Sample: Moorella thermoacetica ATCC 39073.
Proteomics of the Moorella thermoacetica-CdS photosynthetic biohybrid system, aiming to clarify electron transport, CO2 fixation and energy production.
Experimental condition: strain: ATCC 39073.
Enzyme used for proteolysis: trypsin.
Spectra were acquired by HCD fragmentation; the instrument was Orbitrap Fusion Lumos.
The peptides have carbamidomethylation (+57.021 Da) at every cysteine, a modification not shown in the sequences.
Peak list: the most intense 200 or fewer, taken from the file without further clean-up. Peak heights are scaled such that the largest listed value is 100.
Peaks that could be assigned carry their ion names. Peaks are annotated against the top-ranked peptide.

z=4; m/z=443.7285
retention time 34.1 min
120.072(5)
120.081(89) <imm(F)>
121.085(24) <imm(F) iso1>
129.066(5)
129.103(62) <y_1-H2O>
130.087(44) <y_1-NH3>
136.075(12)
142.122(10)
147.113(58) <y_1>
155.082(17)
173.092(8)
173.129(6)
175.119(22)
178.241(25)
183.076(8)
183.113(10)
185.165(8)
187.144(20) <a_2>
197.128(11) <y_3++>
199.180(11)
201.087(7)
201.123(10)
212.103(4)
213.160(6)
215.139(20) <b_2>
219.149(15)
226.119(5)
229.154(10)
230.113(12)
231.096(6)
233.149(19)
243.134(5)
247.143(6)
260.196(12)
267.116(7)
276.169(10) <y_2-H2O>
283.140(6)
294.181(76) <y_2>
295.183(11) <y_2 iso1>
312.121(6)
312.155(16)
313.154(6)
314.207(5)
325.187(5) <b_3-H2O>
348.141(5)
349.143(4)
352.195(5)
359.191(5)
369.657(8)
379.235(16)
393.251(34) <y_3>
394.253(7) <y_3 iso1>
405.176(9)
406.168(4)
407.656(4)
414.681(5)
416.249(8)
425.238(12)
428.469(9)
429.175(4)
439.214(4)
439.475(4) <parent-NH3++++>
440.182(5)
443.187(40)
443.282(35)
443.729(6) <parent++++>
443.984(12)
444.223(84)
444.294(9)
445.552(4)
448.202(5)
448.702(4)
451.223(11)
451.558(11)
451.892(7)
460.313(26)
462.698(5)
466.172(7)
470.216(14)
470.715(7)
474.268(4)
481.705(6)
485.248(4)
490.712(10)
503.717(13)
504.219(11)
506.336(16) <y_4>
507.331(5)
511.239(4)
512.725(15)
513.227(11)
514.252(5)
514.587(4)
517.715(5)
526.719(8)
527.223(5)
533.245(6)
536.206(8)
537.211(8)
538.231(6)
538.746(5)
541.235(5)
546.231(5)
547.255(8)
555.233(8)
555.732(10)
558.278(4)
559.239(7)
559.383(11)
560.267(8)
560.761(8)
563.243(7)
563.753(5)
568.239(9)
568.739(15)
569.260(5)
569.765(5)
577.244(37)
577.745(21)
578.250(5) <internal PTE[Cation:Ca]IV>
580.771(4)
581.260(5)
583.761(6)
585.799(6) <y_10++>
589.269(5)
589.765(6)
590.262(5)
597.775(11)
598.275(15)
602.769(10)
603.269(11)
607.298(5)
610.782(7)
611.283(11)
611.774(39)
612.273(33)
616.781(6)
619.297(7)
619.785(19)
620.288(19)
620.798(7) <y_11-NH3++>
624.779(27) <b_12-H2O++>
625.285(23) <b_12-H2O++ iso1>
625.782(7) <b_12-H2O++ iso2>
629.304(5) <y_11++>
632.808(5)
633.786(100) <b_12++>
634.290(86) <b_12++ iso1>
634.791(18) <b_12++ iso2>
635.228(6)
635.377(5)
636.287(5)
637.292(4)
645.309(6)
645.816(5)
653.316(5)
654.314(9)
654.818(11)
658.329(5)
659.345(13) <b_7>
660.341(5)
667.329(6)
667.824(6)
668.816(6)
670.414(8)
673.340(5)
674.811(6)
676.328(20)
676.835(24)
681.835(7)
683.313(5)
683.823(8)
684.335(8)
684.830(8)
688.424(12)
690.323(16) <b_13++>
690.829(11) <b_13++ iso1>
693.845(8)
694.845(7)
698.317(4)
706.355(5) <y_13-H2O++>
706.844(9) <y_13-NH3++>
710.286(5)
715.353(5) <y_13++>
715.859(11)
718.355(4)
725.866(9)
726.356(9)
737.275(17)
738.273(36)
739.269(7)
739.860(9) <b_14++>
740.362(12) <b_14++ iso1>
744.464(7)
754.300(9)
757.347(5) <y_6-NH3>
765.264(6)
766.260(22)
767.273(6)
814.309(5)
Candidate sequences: {"ITQATSGNKPTEIVFK + a calcium ion in place of two protons (+37.947 Da) (site open)": "40%"}